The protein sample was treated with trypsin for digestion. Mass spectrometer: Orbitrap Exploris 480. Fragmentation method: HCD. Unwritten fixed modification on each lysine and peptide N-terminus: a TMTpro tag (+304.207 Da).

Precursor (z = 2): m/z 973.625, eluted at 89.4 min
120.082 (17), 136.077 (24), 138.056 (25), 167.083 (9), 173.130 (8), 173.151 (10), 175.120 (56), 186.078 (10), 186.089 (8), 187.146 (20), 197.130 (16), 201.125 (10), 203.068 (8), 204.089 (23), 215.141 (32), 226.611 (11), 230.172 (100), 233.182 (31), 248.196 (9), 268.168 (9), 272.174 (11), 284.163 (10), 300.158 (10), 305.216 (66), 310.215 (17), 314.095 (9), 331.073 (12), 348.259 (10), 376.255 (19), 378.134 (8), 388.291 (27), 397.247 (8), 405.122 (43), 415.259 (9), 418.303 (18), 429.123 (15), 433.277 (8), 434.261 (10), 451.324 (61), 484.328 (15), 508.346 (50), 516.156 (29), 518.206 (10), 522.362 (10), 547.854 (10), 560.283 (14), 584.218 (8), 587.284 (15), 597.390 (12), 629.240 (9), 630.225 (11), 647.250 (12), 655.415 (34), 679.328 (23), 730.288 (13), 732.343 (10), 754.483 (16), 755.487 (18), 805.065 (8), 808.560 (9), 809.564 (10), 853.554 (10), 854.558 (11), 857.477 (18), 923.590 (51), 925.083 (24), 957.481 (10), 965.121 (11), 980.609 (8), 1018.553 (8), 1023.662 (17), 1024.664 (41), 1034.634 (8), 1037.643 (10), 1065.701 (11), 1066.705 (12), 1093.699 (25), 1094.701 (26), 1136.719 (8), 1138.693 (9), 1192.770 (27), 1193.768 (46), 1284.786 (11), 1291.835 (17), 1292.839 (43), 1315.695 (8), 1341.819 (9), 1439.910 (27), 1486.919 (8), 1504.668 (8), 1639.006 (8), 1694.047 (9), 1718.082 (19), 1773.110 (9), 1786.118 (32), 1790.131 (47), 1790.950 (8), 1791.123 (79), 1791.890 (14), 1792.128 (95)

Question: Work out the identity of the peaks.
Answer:
305.216,cleaved tag
451.324,y1
923.590,b3
508.346,y2
655.415,y3
1192.770,b6
1094.701,b5 isotope
1093.699,b5
376.255,b1
1291.835,b7
1023.662,y7
120.082,immonium F
754.483,y4
1066.705,a5 isotope
1065.701,a5
348.259,a1
853.554,y5
809.564,b2 isotope
808.560,b2
1138.693,y8
980.609,b4

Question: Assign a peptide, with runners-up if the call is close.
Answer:
  AKDGLVVFGK | very strong

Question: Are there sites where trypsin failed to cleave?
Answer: No cut occurred after K2, so the count is 1.